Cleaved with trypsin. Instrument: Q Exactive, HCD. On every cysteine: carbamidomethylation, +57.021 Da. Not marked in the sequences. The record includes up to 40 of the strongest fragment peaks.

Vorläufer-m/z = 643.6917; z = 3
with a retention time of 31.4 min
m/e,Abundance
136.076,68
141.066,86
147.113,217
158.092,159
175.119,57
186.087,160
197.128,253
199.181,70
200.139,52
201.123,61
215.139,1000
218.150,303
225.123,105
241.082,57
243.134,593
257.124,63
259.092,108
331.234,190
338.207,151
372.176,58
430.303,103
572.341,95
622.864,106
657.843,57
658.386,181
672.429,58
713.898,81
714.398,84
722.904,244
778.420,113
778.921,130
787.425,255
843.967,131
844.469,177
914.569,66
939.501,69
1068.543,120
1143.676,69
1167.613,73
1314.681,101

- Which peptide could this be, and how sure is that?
  ELLEQ(deam)ATTQNKEIVLAK
Match confidence: confident

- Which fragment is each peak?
  y1+	147.113
y2-H2O+	200.139
y2-NH3+	201.123
a2+	215.139
y2+	218.150
b2-H2O+	225.123
internal-EQ(deam)-H2O	241.082
b2+	243.134
internal-EQ(deam)	259.092
y3+	331.234
b3-H2O+	338.207
internal-LEQ(deam)	372.176
y4+	430.303
y10++	572.341
y11++	622.864
y12++	658.386
y6+	672.429
y13-H2O++	713.898
y13-NH3++	714.398
y13++	722.904
y14-H2O++	778.420
y14-H2O++ isotope	778.921
y14++	787.425
y15++	843.967
y15++ isotope	844.469
y8+	914.569
y10+	1143.676